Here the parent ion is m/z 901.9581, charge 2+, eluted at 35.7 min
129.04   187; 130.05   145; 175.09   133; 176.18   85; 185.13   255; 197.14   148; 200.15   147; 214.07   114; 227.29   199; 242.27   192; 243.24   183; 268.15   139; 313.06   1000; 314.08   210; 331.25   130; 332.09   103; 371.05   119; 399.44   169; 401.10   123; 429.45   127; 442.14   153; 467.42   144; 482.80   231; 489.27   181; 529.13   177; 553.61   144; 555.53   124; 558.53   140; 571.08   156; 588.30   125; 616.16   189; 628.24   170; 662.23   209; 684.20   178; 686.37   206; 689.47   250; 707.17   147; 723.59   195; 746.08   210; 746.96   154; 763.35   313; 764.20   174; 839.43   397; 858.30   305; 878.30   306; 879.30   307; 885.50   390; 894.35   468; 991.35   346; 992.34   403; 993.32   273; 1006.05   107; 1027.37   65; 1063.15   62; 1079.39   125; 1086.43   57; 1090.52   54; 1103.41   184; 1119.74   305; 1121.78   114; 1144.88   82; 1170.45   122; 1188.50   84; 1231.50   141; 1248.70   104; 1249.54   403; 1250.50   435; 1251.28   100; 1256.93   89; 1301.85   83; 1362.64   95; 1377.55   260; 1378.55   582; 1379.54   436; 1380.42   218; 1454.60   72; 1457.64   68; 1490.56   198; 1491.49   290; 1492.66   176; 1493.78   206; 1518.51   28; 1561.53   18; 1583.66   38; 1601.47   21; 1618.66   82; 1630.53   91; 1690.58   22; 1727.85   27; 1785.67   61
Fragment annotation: 175.09 [y_1], 662.23 [y_5], 763.35 [y_6], 878.30 [y_7], 991.35 [y_8], 1377.55 [y_11], 689.47 [y_11(2+)], 1490.56 [y_12], 1618.66 [y_13], 185.13 [b_2], 313.06 [b_3], 684.20 [b_6], 1231.50 [y_10-17], 764.20 [y_6 isotope]
Peptide candidates:
1. IAQLEEQLDTETKER, probability 0.99
Molecular formula: C75H127N21O30
Theoretical neutral mass: 1801.9058 Da
Precursor error: -2.3 ppm
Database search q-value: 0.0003
Precursor neutral mass: 1801.902 Da
Order taken from the database: I1-A2, E11-E14

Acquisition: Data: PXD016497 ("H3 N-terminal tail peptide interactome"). The sample derives from Xenopus laevis. Sample details: material: egg extract; extract: biotinylated H3.3 N-terminal tail peptide pull-down, streptavidin beads. Enzyme: trypsin. Instrument = Orbitrap Fusion; fragmentation = HCD. The fragment scans are low resolution (about ±0.5 m/z).